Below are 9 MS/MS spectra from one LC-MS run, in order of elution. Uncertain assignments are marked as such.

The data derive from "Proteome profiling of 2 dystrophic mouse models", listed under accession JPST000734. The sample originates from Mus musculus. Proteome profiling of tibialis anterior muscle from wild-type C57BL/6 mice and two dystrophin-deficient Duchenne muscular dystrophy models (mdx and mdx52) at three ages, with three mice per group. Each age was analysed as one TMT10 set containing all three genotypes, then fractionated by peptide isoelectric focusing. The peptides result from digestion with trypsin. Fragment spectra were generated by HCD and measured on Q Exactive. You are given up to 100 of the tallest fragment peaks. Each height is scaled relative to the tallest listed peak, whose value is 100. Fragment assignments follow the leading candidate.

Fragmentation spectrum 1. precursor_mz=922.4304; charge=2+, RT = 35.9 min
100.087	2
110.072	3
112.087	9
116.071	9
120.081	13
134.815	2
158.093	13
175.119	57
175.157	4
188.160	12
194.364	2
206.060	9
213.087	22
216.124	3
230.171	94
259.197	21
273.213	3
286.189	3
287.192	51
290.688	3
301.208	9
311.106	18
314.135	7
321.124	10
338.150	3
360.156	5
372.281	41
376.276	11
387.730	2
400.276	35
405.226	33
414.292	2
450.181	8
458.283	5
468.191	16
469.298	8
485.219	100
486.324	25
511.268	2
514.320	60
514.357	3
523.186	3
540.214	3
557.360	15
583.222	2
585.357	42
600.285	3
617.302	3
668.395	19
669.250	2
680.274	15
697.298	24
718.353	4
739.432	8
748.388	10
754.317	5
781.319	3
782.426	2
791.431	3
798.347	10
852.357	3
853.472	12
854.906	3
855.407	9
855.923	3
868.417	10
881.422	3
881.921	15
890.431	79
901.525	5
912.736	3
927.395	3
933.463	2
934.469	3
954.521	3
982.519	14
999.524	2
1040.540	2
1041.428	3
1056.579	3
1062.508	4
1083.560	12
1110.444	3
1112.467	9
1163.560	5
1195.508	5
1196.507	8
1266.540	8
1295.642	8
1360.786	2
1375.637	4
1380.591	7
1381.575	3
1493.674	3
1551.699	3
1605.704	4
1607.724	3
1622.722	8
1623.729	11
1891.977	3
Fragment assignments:
  175.119 y1 +R
  338.150 y2 +M[Dioxidation]
  485.219 y3 +F
  697.298 y5 +PD
  798.347 y6 +T
  927.395 y7 +E
  1041.428 y8 +N
  1112.467 y9 +A
  287.192 b1 +[TMT6plex]-G
  400.276 b2 +L
  514.320 b3 +N
  585.357 b4 +A
  158.093 y1-NH3
  321.124 y2-NH3
  468.191 y3-NH3
  583.222 y4-NH3
  680.274 y5-NH3
  781.319 y6-NH3
  1195.508 y10-CH4SO
  1266.540 y11-CH4SO
  1380.591 y12-CH4SO
  1493.674 y13-CH4SO
  668.395 b5-CH4SO
  739.432 b6-CH4SO
  853.472 b7-CH4SO
  982.519 b8-CH4SO
  1083.560 b9-CH4SO
  1295.642 b11-CH4SO
  259.197 a1
  372.281 a2
  486.324 a3
  557.360 a4
  890.431 prec-CH4SO^2
  213.087 int. PD
  311.106 int. FM[Dioxidation]
  314.135 int. TPD
  360.156 int. PDF
  523.186 int. PDFM[Dioxidation]
  112.087 imm(R-NH3)
  120.081 imm(F)
  230.171 intact tag
Call: [TMT6plex]-GLNAM[Oxidation]ANETPDFM[Dioxidation]R (confidence 90%)

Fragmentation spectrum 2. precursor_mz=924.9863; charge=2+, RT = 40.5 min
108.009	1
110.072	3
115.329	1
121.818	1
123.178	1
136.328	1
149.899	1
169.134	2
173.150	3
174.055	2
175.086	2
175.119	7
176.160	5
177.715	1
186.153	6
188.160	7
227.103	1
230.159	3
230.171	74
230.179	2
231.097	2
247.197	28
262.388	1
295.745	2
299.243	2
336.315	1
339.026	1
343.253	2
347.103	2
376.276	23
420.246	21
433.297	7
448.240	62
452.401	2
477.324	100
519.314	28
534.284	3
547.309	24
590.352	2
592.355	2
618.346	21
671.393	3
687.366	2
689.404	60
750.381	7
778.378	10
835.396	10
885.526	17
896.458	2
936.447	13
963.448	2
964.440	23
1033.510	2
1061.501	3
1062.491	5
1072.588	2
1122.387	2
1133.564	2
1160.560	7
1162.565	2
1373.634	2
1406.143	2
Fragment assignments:
  376.276 y1 +K[TMT6plex]
  477.324 y2 +T
  592.355 y3 +D
  689.404 y4 +P
  885.526 y6 +PV
  448.240 b1 +[TMT6plex]-W[Dioxidation]
  547.309 b2 +V
  618.346 b3 +A
  778.378 b4 +C[Carbamidomethyl]
  835.396 b5 +G
  964.440 b6 +E
  1061.501 b7 +P
  1160.560 b8 +V
  671.393 y4-H2O
  420.246 a1
  519.314 a2
  590.352 a3
  750.381 a4
  936.447 a6
  227.103 int. EP
  347.103 int. C[Carbamidomethyl]GE
  230.171 intact tag
Call: [TMT6plex]-W[Dioxidation]VAC[Carbamidomethyl]GEPVPDTK[TMT6plex] (confidence 90%)

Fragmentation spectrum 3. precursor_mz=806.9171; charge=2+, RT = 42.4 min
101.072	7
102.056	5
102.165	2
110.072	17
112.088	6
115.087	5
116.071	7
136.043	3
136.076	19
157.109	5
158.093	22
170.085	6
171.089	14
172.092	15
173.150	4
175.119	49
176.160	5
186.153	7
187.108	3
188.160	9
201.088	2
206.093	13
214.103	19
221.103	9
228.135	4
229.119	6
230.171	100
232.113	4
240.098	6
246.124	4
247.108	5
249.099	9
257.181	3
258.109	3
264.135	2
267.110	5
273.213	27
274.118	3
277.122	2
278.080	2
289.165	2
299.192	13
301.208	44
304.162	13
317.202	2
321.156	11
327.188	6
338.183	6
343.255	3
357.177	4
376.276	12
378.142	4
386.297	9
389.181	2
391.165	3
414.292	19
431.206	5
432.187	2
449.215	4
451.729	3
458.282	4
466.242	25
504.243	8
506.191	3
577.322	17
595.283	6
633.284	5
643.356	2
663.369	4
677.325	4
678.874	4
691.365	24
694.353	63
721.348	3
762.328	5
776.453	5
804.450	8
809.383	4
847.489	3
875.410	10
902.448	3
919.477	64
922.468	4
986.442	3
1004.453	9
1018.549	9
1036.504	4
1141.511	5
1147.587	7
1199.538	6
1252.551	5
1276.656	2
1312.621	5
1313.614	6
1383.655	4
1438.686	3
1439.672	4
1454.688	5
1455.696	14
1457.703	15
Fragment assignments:
  175.119 y1 +R
  338.183 y2 +Y
  466.242 y3 +Q
  595.283 y4 +E
  694.353 y5 +V
  809.383 y6 +D
  922.468 y7 +L
  1036.504 y8 +N
  1199.538 y9 +M[Dioxidation]
  1312.621 y10 +I
  301.208 b1 +[TMT6plex]-A
  414.292 b2 +I
  577.322 b3 +M[Dioxidation]
  691.365 b4 +N
  804.450 b5 +L
  919.477 b6 +D
  1018.549 b7 +V
  1147.587 b8 +E
  157.109 y1-H2O
  158.093 y1-NH3
  321.156 y2-NH3
  449.215 y3-NH3
  677.325 y5-NH3
  902.448 b6-NH3
  273.213 a1
  386.297 a2
  663.369 a4
  776.453 a5
  228.135 int. NL
  229.119 int. LD
  240.098 int. EQ-H2O
  258.109 int. EQ
  277.122 int. IM[Dioxidation]
  278.080 int. M[Dioxidation]N
  357.177 int. VEQ
  391.165 int. IM[Dioxidation]N
  506.191 int. M[Dioxidation]NLD
  101.072 imm(Q)
  102.056 imm(E)
  112.088 imm(R-NH3)
  136.076 imm(Y)
  230.171 intact tag
  1313.614 y10+i
Call: [TMT6plex]-AIM[Dioxidation]NLDVEQYR (confidence 90%)

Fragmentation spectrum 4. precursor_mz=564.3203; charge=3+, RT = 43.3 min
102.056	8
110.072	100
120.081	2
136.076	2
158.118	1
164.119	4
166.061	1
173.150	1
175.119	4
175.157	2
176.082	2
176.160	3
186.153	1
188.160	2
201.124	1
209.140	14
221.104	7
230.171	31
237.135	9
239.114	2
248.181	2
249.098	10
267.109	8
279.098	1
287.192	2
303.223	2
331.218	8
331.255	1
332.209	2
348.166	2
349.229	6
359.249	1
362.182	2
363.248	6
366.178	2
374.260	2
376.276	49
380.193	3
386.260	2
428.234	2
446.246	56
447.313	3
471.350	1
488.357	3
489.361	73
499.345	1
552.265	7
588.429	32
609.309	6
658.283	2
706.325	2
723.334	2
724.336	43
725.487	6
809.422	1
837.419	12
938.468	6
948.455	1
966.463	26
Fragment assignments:
  376.276 y1 +K[TMT6plex]
  489.361 y2 +I
  588.429 y3 +V
  725.487 y4 +H
  363.248 y4^2
  331.218 b1 +[TMT6plex]-T
  446.246 b2 +N[Deamidated]
  609.309 b3 +Y
  724.336 b4 +D
  837.419 b5 +I
  966.463 b6 +E
  552.265 b7^2 +H
  359.249 y1-NH3
  471.350 y2-H2O
  428.234 b2-H2O
  706.325 b4-H2O
  948.455 b6-H2O
  303.223 a1
  809.422 a5
  938.468 a6
  209.140 int. HV-CO
  237.135 int. HV
  239.114 int. EH-CO
  249.098 int. EH-H2O
  267.109 int. EH
  279.098 int. N[Deamidated]Y
  348.166 int. EHV-H2O
  362.182 int. IEH-H2O
  366.178 int. EHV
  380.193 int. IEH
  102.056 imm(E)
  110.072 imm(H)
  136.076 imm(Y)
  230.171 intact tag
Call: [TMT6plex]-TN[Deamidated]YDIEHVIK[TMT6plex] (confidence 99%)

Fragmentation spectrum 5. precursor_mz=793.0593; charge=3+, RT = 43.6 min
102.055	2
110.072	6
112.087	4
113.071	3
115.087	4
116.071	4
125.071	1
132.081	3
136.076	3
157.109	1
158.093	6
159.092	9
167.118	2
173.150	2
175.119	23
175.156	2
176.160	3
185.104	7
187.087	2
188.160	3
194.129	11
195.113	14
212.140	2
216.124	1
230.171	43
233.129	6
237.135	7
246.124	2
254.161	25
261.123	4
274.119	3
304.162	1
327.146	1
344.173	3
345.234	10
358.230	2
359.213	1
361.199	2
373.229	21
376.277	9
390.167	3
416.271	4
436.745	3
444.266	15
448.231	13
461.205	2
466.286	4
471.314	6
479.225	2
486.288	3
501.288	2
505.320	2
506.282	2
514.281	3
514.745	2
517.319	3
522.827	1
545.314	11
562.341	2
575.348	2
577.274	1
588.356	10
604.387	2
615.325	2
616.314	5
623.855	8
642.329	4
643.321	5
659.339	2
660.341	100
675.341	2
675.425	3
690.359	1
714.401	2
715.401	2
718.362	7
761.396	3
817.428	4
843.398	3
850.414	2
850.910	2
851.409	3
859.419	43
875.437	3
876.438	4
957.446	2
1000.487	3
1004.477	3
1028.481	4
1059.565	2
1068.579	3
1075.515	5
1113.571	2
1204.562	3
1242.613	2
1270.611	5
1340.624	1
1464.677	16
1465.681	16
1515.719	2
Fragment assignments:
  175.119 y1 +R
  361.199 y2 +W
  448.231 y3 +S
  577.274 y4 +E
  690.359 y5 +I
  761.396 y6 +A
  875.437 y7 +N
  1004.477 y8 +E
  1075.515 y9 +A
  1204.562 y10 +E
  1464.677 y12 +PY
  859.419 y14^2 +PR
  373.229 b1 +[TMT6plex]-E[Methyl]
  444.266 b2 +A
  545.314 b3 +T
  660.341 b4 +D
  157.109 y1-H2O
  158.093 y1-NH3
  344.173 y2-NH3
  850.414 y14-H2O^2
  850.910 y14-NH3^2
  642.329 b4-H2O
  643.321 b9-NH3^2
  345.234 a1
  416.271 a2
  517.319 a3
  233.129 int. PY-CO
  246.124 int. SW-CO
  254.161 int. PR
  261.123 int. PY
  274.119 int. SW
  390.167 int. PYE
  461.205 int. PYEA
  514.281 int. PRPY
  102.055 imm(E)
  112.087 imm(R-NH3)
  136.076 imm(Y)
  159.092 imm(W)
  230.171 intact tag
  851.409 y14-NH3^2+i
  876.438 y7+i
  1465.681 y12+i
Call: [TMT6plex]-E[Methyl]ATDPRPYEAENAIESWR (confidence 90%)

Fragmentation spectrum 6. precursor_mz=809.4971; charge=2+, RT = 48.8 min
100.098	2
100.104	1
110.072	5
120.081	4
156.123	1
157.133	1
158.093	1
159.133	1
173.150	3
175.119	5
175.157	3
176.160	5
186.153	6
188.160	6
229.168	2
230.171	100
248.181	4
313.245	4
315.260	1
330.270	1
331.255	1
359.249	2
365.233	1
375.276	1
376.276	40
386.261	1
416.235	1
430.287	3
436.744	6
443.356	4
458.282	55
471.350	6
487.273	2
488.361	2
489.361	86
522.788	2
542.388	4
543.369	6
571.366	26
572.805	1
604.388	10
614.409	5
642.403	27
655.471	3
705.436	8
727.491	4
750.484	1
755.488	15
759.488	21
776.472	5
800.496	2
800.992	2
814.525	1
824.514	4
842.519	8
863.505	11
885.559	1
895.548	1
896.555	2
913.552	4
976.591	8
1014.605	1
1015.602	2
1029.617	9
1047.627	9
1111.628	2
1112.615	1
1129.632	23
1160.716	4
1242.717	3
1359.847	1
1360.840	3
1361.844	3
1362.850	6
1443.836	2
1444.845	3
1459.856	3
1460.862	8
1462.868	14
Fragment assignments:
  376.276 y1 +K[TMT6plex]
  489.361 y2 +L
  604.388 y3 +D
  705.436 y4 +T
  776.472 y5 +A
  863.505 y6 +S
  976.591 y7 +L
  1047.627 y8 +A
  1160.716 y9 +I
  458.282 b1 +[TMT6plex]-K[Succinyl]
  571.366 b2 +I
  642.403 b3 +A
  755.488 b4 +L
  842.519 b5 +S
  913.552 b6 +A
  1014.605 b7 +T
  1129.632 b8 +D
  1242.717 b9 +L
  359.249 y1-NH3
  471.350 y2-H2O
  1029.617 y8-H2O
  824.514 b5-H2O
  895.548 b6-H2O
  1111.628 b8-H2O
  1112.615 b8-NH3
  430.287 a1
  543.369 a2
  614.409 a3
  727.491 a4
  814.525 a5
  885.559 a6
  800.496 prec-H2O^2
  230.171 intact tag
  800.992 prec-H2O^2+i
Call: [TMT6plex]-K[Succinyl]IALSATDLK[TMT6plex] (confidence 90%)

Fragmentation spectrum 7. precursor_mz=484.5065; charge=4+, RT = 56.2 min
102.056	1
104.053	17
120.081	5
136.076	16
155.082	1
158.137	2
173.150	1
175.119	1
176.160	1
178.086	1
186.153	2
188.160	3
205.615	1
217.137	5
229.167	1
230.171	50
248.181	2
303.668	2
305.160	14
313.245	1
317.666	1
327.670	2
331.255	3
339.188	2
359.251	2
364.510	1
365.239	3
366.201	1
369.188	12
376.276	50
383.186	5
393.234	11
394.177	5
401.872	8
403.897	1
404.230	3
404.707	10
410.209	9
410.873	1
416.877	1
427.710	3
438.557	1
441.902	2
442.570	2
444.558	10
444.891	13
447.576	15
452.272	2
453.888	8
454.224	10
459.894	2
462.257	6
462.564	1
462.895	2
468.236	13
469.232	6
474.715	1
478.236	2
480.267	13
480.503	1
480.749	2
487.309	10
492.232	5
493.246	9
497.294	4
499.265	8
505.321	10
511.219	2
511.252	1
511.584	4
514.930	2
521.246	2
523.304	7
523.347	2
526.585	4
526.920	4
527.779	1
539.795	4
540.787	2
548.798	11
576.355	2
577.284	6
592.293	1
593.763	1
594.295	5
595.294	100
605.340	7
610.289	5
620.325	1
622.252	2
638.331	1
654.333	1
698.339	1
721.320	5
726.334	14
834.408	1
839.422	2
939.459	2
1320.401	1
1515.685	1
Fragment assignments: nothing assigned
Call: no peptide assigned

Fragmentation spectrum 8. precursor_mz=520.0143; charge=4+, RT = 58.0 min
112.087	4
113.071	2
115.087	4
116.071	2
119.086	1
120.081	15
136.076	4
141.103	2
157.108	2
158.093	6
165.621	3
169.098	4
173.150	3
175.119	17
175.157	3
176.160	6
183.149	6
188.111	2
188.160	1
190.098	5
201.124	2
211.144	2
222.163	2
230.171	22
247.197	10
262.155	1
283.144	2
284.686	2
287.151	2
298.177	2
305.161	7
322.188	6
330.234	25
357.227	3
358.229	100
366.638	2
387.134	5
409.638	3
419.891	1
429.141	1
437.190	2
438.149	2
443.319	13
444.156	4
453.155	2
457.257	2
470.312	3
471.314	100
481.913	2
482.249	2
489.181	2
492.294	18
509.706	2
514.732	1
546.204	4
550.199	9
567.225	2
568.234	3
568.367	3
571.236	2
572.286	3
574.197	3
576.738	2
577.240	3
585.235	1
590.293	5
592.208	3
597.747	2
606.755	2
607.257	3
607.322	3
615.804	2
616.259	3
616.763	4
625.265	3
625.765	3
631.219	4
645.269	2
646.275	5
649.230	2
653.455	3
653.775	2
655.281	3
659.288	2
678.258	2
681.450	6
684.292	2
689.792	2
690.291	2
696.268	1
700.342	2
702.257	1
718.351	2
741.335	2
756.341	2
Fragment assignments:
  175.119 y1 +R
  322.188 y2 +F
  492.294 y4 +GI
  607.322 y5 +D
  571.236 y9^2
  606.755 y10^2 +A
  655.281 y11^2 +P
  358.229 b1 +[TMT6plex]-Q
  471.314 b2 +L
  568.367 b3 +P
  681.450 b4 +L
  157.108 y1-H2O
  158.093 y1-NH3
  305.161 y2-NH3
  590.293 y5-NH3
  597.747 y10-H2O^2
  646.275 y11-H2O^2
  689.792 y12-H2O^2
  690.291 y12-NH3^2
  330.234 a1
  443.319 a2
  653.455 a4
  141.103 int. PA-CO
  169.098 int. PA
  183.149 int. LP-CO
  201.124 int. LS
  211.144 int. LP
  298.177 int. PLS
  112.087 imm(R-NH3)
  120.081 imm(F)
  136.076 imm(Y)
  230.171 intact tag
Call: [TMT6plex]-QLPLSPAYFGEDGIFR with a calcium ion in place of two protons (+37.947 Da) (unlocalised) (confidence 90%)

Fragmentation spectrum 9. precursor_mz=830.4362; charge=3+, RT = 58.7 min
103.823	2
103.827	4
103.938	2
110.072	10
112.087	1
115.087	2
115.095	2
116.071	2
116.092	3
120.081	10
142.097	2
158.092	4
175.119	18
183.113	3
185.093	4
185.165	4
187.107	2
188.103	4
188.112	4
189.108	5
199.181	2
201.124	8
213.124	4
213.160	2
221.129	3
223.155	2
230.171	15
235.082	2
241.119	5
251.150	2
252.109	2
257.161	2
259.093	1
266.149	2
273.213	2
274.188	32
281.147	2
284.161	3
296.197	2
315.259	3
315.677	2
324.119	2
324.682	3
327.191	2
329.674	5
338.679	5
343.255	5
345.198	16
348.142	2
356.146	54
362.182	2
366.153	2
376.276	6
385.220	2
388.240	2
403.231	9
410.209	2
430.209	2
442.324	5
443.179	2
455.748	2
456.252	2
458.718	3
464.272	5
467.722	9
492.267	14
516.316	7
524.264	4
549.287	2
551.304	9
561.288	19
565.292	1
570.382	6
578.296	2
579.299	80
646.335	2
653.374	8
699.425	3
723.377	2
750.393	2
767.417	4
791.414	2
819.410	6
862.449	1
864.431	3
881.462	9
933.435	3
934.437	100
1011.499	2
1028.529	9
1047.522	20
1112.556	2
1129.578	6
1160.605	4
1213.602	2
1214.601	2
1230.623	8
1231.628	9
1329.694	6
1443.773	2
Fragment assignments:
  175.119 y1 +R
  274.188 y2 +V
  403.231 y3 +E
  516.316 y4 +I
  653.374 y5 +H
  327.191 y5^2
  767.417 y6 +N
  881.462 y7 +N
  1028.529 y8 +F
  1129.578 y9 +T
  565.292 y9^2
  1230.623 y10 +T
  1329.694 y11 +V
  345.198 b1 +[TMT6plex]-D
  492.267 b2 +F
  579.299 b3 +S
  819.410 b5 +PE[Methyl]
  934.437 b6 +D
  1047.522 b7 +I
  1160.605 b8 +I
  158.092 y1-NH3
  257.161 y2-NH3
  385.220 y3-H2O
  750.393 y6-NH3
  864.431 y7-NH3
  1011.499 y8-NH3
  1112.556 y9-NH3
  1213.602 y10-NH3
  561.288 b3-H2O
  464.272 a2
  551.304 a3
  791.414 a5
  183.113 int. VT-H2O
  185.093 int. SP
  185.165 int. IV-CO
  201.124 int. VT
  213.124 int. PE[Methyl]-CO
  213.160 int. IV
  223.155 int. HI-CO
  241.119 int. PE[Methyl]
  251.150 int. HI
  252.109 int. NH
  259.093 int. E[Methyl]D
  356.146 int. PE[Methyl]D
  366.153 int. NNH
  443.179 int. SPE[Methyl]D
  110.072 imm(H)
  112.087 imm(R-NH3)
  120.081 imm(F)
  230.171 intact tag
  1214.601 y10-NH3+i
  1231.628 y10+i
Call: [TMT6plex]-DFSPE[Methyl]DIIVTTFNNHIEVR (confidence 90%)